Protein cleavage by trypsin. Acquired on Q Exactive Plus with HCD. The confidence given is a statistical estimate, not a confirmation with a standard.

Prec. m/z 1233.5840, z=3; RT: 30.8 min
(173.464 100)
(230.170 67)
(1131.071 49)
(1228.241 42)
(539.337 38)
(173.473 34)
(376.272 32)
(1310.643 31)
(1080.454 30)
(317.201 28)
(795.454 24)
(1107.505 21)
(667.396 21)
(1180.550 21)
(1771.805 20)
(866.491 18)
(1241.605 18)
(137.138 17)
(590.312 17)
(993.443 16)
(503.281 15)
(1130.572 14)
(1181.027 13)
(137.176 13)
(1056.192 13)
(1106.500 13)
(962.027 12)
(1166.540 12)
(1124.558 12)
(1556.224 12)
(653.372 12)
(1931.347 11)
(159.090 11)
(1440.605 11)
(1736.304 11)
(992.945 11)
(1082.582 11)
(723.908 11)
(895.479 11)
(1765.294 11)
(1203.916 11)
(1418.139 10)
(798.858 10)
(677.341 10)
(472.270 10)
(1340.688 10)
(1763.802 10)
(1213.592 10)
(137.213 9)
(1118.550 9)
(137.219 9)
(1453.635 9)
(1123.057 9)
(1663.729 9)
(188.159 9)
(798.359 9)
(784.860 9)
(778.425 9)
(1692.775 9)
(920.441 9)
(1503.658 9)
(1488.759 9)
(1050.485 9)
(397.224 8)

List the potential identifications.
- (tmt)-SWSSQC(cam)DLMDRYPELNFVC(cam)SQAQQYK(tmt) | 99%

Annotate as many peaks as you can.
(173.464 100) [?]
(230.170 67) [intact tag]
(1131.071 49) [?]
(1228.241 42) [?]
(539.337 38) [y2]
(173.473 34) [?]
(376.272 32) [y1]
(1310.643 31) [?]
(1080.454 30) [b7]
(317.201 28) [b1]
(795.454 24) [y4]
(1107.505 21) [?]
(667.396 21) [y3]
(1180.550 21) [?]
(1771.805 20) [?]
(866.491 18) [y5]
(1241.605 18) [y8]
(137.138 17) [?]
(590.312 17) [b3]
(993.443 16) [b14^2 iso1]
(503.281 15) [b2]
(1130.572 14) [y16^2]
(1181.027 13) [?]
(137.176 13) [?]
(1056.192 13) [?]
(1106.500 13) [b16^2]
(962.027 12) [?]
(1166.540 12) [?]
(1124.558 12) [?]
(1556.224 12) [?]
(653.372 12) [?]
(1931.347 11) [?]
(159.090 11) [imm W]
(1440.605 11) [?]
(1736.304 11) [?]
(992.945 11) [b14^2]
(1082.582 11) [?]
(723.908 11) [?]
(895.479 11) [?]
(1765.294 11) [?]
(1203.916 11) [?]
(1418.139 10) [?]
(798.858 10) [b11^2 iso1]
(677.341 10) [b4]
(472.270 10) [?]
(1340.688 10) [y9]
(1763.802 10) [?]
(1213.592 10) [?]
(137.213 9) [?]
(1118.550 9) [?]
(137.219 9) [?]
(1453.635 9) [?]
(1123.057 9) [?]
(1663.729 9) [?]
(188.159 9) [?]
(798.359 9) [b11^2]
(784.860 9) [?]
(778.425 9) [y4-NH3]
(1692.775 9) [?]
(920.441 9) [?]
(1503.658 9) [?]
(1488.759 9) [?]
(1050.485 9) [?]
(397.224 8) [?]

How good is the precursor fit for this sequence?
With a calculated m/z of 1233.5862, the error comes to -1.8 ppm.

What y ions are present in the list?
y1, y2, y3, y4, y5, y8, y9 and y16.

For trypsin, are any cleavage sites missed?
The enzyme failed to cut after R11, giving a count of 1.